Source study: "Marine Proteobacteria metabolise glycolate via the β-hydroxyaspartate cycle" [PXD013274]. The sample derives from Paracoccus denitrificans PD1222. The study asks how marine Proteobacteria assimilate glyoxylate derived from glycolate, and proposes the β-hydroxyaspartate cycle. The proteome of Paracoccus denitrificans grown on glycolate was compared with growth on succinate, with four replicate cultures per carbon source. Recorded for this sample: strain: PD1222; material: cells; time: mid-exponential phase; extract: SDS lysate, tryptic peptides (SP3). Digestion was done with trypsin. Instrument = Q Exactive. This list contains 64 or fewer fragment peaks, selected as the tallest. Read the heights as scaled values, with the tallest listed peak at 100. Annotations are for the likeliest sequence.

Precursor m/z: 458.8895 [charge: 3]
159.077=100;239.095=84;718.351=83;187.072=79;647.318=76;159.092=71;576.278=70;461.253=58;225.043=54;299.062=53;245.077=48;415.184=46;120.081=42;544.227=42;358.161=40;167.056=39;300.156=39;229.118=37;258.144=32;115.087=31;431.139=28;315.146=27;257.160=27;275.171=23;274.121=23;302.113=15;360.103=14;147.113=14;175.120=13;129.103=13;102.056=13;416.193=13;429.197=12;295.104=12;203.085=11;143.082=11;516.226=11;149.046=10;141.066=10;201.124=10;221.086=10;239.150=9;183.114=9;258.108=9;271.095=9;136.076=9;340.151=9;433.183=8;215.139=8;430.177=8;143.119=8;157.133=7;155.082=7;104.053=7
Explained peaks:
147.113: y1
275.171: y2
461.253: y3
576.278: y4
647.318: y5
718.351: y6
187.072: b2
300.156: b3
415.184: b4
544.227: b5
129.103: y1-18
257.160: y2-18
258.144: y2-17
159.077: a2
115.087: internal AA-28
143.082: internal AA
201.124: internal LD-28
229.118: internal LD
245.077: internal DE
258.108: internal AAD
274.121: internal DW-28
302.113: internal DW
315.146: internal WQ
340.151: internal LDE-18
358.161: internal LDE
429.197: internal ALDE
102.056: imm(E)
159.092: imm(W)
Sequences that fit:
1. DALDEIAADWQK (confidence 0.99)
Modifications: none; Chemical formula: C60H91N15O22; Monoisotopic mass: 1373.6463 Da; Explained intensity: 68%; Bonds covered: 10 of 11; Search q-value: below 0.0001; Protein match: Molybdenum ABC transporter, periplasmic molybdate-binding protein (Pden_2665, A1B5F8); Organism: Paracoccus denitrificans; Residues the ladder does not order: D1-A2